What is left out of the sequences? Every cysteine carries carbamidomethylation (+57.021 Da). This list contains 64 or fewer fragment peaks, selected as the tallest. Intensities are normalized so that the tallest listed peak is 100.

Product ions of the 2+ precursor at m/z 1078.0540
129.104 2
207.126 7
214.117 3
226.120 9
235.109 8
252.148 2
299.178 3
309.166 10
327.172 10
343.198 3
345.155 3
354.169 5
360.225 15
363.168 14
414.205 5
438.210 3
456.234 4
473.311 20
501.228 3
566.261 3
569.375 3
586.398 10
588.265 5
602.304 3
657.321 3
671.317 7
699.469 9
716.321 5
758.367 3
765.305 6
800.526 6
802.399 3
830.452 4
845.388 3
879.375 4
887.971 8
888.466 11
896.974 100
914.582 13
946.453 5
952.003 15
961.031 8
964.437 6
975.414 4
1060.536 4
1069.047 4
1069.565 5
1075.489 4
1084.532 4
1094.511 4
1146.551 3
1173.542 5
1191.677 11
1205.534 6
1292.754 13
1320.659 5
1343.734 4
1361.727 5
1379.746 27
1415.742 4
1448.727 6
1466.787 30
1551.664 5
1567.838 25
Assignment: AYQPQTSSTNYNTLILNVK
Est. probability: 0.99
PTMs: none
Intensity explained: 66%
Cleavages seen: 12 of 18
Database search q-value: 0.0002
Organism: Mus musculus
Residues the ladder does not order: A1-Y2, P4-Q5, S8-T9, N10-Y11, N17-K19
Interpreted peaks: 129.10 = y(1)-H2O, 226.12 = int QP, 235.11 = b(2), 343.20 = y(3)-NH3, 345.16 = b(3)-H2O, 360.23 = y(3), 363.17 = b(3), 473.31 = y(4), 569.38 = y(5)-NH3, 586.40 = y(5), 671.32 = b(6)-H2O, 699.47 = y(6), 800.53 = y(7), 845.39 = b(8)-H2O, 887.97 = y(16)-H2O^2+, 888.47 = y(16)-NH3^2+, 896.97 = y(16)^2+, 914.58 = y(8), 952.00 = y(17)-H2O^2+, 964.44 = b(9), 1069.05 = precursor-H2O^2+, 1191.68 = y(10), 1361.73 = y(12)-H2O, 1379.75 = y(12), 1466.79 = y(13), 1567.84 = y(14)

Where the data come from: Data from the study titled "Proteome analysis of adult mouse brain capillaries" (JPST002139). Source species: Mus musculus. The study sets up a method to isolate brain capillaries from a single mouse brain for proteomic analysis of the blood-brain barrier. This deposit holds the adult mouse data: brain capillary fractions and whole brain lysates, later compared with neonatal capillary fractions. Experimental condition: time: adult. Digestion was done with trypsin. MS used: TripleTOF 5600.